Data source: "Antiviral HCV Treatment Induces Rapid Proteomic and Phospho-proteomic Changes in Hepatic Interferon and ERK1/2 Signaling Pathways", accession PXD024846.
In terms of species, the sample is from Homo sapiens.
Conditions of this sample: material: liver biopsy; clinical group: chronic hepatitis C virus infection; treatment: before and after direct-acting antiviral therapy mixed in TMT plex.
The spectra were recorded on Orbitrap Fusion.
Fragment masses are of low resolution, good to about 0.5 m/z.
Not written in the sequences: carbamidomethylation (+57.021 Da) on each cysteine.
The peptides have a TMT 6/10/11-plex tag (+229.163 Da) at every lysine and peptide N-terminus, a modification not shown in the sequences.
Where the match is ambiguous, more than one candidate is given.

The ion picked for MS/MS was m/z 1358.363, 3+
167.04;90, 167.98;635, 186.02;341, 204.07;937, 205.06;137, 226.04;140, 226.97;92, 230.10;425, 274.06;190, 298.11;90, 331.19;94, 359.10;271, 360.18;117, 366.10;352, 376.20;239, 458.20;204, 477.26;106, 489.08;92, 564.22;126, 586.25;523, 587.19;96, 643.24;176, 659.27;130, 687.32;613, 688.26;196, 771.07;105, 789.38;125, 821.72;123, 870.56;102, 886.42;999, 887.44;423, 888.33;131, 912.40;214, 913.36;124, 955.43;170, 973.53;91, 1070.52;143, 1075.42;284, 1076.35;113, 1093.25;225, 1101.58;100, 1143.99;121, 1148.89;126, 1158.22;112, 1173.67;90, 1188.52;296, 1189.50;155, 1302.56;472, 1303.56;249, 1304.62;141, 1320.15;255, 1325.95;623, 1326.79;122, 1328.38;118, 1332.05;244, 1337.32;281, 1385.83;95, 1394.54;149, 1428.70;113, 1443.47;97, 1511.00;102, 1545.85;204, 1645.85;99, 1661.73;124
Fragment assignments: y1 at 376.20, y2 at 477.26, y3 at 564.22, y5 at 789.38, y6 at 886.42, y11 2+ at 870.56, y21 2+ at 1443.47, b1 at 359.10, b2 at 458.20, b3 at 586.25, b4 at 687.32, b6 at 912.40, b7 at 1075.42, b8 at 1188.52, b9 at 1302.56, b12 at 1661.73, b22 2+ at 1511.00, y7-H3PO4 at 955.43, y8-H3PO4 at 1070.52, y10-H3PO4 2+ at 771.07, a1 at 331.19, a4 at 659.27, y16-H3PO4 2+ or y15 2+ at 1093.25, p-H3PO4 3+ at 1325.95, b3 iso1 at 587.19, b4 iso1 at 688.26, y6 iso1 at 887.44, b6 iso1 at 913.36, b7 iso1 at 1076.35, b8 iso1 at 1189.50, b9 iso1 at 1303.56
Candidates:
* EVQTPQYLNPFDEPEAFVTIKDS[Phospho]PPQSTK 0.95
Modifications: phosphorylation on S23
Intensity explained: 54%
Source protein: EH domain-binding protein 1 (EHBP1, Q8NDI1)
Residues: 313-341